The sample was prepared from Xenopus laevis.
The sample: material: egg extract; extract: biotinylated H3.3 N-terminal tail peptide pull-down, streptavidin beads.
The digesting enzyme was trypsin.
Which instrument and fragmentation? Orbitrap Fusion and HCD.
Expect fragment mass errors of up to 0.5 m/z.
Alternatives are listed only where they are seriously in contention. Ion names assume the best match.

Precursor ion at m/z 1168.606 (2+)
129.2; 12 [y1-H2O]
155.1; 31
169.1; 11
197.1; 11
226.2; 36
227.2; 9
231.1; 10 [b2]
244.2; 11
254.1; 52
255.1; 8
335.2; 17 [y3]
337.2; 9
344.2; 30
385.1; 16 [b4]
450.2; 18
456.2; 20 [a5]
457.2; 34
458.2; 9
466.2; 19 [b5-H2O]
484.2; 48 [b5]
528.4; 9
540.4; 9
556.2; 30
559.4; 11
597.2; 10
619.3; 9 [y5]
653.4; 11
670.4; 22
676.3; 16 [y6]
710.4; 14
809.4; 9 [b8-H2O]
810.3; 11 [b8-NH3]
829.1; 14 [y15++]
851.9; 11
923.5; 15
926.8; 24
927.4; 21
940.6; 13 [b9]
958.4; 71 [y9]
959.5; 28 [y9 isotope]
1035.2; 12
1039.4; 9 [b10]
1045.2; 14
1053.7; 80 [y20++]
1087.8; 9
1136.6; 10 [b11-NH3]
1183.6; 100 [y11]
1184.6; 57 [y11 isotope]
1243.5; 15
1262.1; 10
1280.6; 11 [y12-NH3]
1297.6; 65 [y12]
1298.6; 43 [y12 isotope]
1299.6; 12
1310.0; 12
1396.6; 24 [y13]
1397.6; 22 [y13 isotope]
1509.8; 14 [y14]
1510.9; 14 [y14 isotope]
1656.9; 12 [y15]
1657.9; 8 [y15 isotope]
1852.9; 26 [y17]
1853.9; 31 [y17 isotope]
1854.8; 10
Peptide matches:
1) TEPGVPVFLVNPQPANGHFSTK: firm
Mods: none
Chemical formula: C107H162N28O31
Calculated mass: 2335.1961 Da
Explained intensity: 60%
Bond coverage: 12 of 21
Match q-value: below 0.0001
Organism: Xenopus laevis
Neutral mass: 2335.197 Da
Order not fixed by the main ion series: T1-E2, P3-G4, P6-V7, P12-Q13, P14-N16, H18-F19, S20-K22